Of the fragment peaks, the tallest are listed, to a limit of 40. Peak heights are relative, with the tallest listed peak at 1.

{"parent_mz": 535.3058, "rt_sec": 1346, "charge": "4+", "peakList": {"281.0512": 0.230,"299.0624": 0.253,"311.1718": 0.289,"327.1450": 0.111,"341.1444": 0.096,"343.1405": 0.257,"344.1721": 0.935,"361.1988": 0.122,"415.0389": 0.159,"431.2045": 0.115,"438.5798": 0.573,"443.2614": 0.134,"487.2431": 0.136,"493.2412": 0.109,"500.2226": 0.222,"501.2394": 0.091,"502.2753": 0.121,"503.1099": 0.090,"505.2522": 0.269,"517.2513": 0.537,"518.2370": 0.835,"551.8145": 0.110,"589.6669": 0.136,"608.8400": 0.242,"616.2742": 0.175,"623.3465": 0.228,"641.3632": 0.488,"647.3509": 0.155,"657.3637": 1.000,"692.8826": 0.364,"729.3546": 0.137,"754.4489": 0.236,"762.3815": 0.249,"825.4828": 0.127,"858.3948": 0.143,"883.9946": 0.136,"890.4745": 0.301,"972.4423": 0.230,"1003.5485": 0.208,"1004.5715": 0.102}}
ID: TAAKPATIAPNVIKDGFGPAAK
Estimated probability: 0.99
Other candidates: nothing close
Calculated monoisotopic mass: 2137.1895 Da
Cleavages seen: 11 of 21
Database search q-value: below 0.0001
Source protein: Peptidase, M4 (Thermolysin) family (MXAN_2754, Q1D8Q2)
Position in protein: 25-46
Taxon: Myxococcus xanthus
Order not shown by the fragments: T1-K4, P5-T7, G16-F17, G18-K22
Identified fragments:
311.1718 → internal-PNV
438.5798 → y13+++
443.2614 → y5
551.8145 → y11++
589.6669 → y18+++
608.8400 → y12++
623.3465 → b7-H2O
641.3632 → b7
647.3509 → y7
657.3637 → y13++
692.8826 → y14++
754.4489 → b8
762.3815 → y8
825.4828 → b9
883.9946 → y18++
890.4745 → y9
1003.5485 → y10

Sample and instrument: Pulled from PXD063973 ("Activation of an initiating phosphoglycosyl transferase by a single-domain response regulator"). Sample origin: Myxococcus xanthus DK 1622. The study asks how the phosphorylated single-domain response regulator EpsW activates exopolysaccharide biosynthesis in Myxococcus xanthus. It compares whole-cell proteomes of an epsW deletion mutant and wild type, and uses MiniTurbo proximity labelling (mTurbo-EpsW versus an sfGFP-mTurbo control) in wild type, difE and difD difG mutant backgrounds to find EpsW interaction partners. The sample: strain: DK1622 background; material: cells. Proteins were subjected to digestion with trypsin. MS2 spectra: HCD, acquired on Orbitrap Exploris 480.